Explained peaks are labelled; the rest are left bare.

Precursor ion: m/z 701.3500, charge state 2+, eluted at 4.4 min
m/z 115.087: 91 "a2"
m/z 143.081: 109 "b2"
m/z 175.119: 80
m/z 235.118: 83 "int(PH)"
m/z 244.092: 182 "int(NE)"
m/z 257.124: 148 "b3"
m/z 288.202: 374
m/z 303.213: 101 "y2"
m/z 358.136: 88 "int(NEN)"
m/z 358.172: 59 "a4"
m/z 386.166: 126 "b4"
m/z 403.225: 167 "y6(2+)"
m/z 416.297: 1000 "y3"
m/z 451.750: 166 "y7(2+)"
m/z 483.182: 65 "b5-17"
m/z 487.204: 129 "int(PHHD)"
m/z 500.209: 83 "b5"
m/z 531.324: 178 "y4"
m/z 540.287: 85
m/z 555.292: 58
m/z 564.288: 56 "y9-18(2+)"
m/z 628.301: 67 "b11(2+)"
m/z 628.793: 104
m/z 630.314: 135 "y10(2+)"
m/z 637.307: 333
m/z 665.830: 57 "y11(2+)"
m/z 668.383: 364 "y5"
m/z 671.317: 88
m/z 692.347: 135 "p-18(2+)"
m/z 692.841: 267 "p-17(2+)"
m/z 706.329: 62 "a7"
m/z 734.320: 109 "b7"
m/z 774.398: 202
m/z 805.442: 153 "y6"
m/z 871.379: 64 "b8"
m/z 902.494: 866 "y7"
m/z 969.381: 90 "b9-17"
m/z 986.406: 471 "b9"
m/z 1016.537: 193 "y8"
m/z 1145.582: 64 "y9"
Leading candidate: AANENPHHDIRK, very high, 99%
Mods: none; Elemental formula: C58H92N22O19; Calculated monoisotopic mass: 1400.6909 Da; Error: -3.9 ppm; Explained intensity: 82%; Protein's organism: Homo sapiens; Precursor neutral mass: 1400.685 Da; Order taken from the database: none

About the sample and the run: Origin (species): Homo sapiens. Sample conditions: strain: HEK293; material: cells; extract: total proteome; method: SILAC labelling; fraction: 08. Proteolysis: trypsin. Fragmentation was done with HCD.